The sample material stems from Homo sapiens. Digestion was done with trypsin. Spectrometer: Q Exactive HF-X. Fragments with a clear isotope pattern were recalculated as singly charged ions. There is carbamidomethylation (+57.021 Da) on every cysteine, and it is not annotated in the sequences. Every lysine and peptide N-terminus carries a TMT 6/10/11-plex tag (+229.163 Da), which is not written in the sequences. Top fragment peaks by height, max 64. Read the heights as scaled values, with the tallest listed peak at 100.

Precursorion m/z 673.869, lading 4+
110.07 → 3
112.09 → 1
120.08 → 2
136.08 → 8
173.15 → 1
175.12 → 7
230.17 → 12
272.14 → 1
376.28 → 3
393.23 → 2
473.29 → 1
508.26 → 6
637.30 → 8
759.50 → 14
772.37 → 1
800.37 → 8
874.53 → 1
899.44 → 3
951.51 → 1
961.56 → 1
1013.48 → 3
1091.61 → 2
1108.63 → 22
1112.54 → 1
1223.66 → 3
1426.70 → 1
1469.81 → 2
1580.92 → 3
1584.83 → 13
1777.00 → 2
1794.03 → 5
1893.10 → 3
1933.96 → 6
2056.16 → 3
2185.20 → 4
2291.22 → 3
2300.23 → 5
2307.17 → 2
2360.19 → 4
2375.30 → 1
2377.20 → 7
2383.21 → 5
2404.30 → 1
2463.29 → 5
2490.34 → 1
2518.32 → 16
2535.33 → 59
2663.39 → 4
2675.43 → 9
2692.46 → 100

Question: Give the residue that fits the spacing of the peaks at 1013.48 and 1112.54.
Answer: Peak-to-peak difference 99.06; matches valine (V), residue mass 99.07.

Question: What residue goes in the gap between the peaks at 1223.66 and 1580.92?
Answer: The spacing comes out at 357.26. That corresponds to lysine (K) with a TMT 6/10/11-plex tag, residue mass 357.26.

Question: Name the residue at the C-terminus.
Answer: R (arginine).

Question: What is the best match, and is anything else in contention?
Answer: YDEYVNVKDFSDKINR
How sure: 0.99
Next best: none found

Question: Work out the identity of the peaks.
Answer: 2692.46 -> precursor | 1108.63 -> y7 | 759.50 -> y4 | 1584.83 -> b9 | 230.17 -> cleaved tag | 637.30 -> b3 | 136.08 -> Y immonium | 800.37 -> b4 | 175.12 -> y1 | 1933.96 -> b12 | 508.26 -> b2 | 2300.23 -> y15 | 1794.03 -> y11 | 2185.20 -> y14 | 2056.16 -> y13 | 899.44 -> b5 | 2291.22 -> b13 | 1013.48 -> b6 | 1893.10 -> y12 | 1223.66 -> y8 | 1580.92 -> y9 | 120.08 -> F immonium | 1777.00 -> y11-NH3 | 393.23 -> b1 | 1091.61 -> y7-NH3 | 1469.81 -> b8 | 772.37 -> a4 | 112.09 -> R-NH3 immonium | 272.14 -> y2-NH3 | 2404.30 -> b14 | 874.53 -> y5 | 473.29 -> internal-KD | 1112.54 -> b7 | 961.56 -> y6

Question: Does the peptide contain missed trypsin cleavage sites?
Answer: Count: 2. Location: after K8 and K13.

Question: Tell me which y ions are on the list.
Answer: y1, y4, y5, y6, y7, y8, y9, y11, y12, y13, y14 and y15.

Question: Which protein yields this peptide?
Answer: Programmed cell death 6-interacting protein (PDCD6IP, Q8WUM4), residues 291 to 306.

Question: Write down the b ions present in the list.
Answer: b1, b2, b3, b4, b5, b6, b7, b8, b9, b12, b13 and b14.